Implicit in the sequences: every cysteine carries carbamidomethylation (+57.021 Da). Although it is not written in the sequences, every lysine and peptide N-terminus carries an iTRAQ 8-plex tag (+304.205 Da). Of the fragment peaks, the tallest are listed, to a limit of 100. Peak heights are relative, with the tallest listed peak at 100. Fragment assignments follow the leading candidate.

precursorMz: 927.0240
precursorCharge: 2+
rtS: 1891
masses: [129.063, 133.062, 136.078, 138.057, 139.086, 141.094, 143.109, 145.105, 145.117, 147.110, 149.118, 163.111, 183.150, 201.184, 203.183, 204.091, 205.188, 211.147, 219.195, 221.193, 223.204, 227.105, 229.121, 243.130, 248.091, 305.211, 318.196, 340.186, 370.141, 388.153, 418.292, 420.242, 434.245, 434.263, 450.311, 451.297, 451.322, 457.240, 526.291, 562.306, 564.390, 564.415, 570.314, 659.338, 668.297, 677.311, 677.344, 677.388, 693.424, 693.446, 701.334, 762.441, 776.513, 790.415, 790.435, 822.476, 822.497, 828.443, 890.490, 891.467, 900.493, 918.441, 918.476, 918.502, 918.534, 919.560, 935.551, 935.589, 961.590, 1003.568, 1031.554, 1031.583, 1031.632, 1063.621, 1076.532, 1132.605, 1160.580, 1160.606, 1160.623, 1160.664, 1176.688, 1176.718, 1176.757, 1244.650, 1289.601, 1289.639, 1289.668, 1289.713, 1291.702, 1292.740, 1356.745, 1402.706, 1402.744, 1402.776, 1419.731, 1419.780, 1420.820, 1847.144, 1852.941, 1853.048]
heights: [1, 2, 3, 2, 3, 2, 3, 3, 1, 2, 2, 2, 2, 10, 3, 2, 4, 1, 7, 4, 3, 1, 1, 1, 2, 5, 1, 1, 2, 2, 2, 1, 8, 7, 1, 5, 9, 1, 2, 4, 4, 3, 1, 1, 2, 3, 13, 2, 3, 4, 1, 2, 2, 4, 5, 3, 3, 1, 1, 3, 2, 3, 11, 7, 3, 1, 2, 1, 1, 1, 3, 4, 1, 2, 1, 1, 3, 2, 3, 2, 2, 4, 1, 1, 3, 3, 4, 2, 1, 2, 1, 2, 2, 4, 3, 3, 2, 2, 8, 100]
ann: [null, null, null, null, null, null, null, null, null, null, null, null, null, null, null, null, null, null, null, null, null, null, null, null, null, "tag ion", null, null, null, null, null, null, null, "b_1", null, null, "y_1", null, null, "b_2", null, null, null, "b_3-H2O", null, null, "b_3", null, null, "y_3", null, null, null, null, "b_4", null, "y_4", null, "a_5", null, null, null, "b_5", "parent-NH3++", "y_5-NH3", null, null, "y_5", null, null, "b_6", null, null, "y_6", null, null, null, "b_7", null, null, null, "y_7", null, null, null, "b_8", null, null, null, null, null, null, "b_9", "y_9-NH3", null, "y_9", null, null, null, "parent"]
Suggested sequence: EQDLQLEELK
Match probability: 0.99
Chemical formula: C67[13C]14H137N19[15N]2O27; Calculated mass: 1852.0403 Da; Cleavages seen: 9 of 9; Source protein: General vesicular transport factor p115 (USO1, A0ABI7X9N0); Location: 672-681

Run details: The sample was obtained from Felis catus. Sample details: time: 7 days post-infection. Digestion enzyme: trypsin. Mass spectrometer used: TripleTOF 5600.